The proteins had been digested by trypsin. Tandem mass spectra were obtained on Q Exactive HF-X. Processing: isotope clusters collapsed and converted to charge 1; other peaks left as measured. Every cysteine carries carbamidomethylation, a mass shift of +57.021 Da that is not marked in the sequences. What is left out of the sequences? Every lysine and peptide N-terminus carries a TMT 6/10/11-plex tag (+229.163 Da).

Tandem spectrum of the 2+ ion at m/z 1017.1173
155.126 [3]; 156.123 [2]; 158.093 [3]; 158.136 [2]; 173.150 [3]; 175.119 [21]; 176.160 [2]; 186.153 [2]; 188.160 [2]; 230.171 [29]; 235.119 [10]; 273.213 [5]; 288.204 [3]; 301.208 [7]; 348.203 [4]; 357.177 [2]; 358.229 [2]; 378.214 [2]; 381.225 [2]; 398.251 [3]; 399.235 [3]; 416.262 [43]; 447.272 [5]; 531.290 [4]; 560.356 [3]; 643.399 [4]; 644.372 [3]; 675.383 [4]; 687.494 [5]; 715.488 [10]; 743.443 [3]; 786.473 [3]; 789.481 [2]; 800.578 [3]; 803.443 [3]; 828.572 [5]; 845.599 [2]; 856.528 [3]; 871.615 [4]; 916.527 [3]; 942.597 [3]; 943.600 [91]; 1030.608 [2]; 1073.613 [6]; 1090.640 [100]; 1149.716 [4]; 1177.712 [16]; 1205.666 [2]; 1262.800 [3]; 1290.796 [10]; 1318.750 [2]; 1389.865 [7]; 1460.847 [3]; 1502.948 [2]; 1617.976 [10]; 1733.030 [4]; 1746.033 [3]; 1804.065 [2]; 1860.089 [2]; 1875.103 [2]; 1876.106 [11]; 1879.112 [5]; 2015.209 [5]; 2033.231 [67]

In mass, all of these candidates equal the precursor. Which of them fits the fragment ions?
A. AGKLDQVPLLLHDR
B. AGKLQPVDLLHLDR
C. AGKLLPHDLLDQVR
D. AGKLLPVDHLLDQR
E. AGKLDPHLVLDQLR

It's E: AGKLDPHLVLDQLR.

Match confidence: 99%
Matched peaks:
y1-NH3 158.093
y1 175.119
intact tag 230.171
internal-PH 235.119
a1 273.213
y2 288.204
b1 301.208
internal-PHL 348.203
internal-LDQ 357.177
b2 358.229
y3-H2O 398.251
y3-NH3 399.235
y3 416.262
internal-PHLV 447.272
y4 531.290
internal-PHLVL 560.356
internal-GKLD 643.399
y5 644.372
internal-PHLVLD 675.383
a3 687.494
b3 715.488
y6 743.443
a4 800.578
b4 828.572
y7 856.528
b5 943.600
y9-NH3 1073.613
y9 1090.640
a7 1149.716
b7 1177.712
y10 1205.666
a8 1262.800
b8 1290.796
y11 1318.750
b9 1389.865
b10 1502.948
b11 1617.976
y13 1733.030
b12 1746.033
parent 2033.231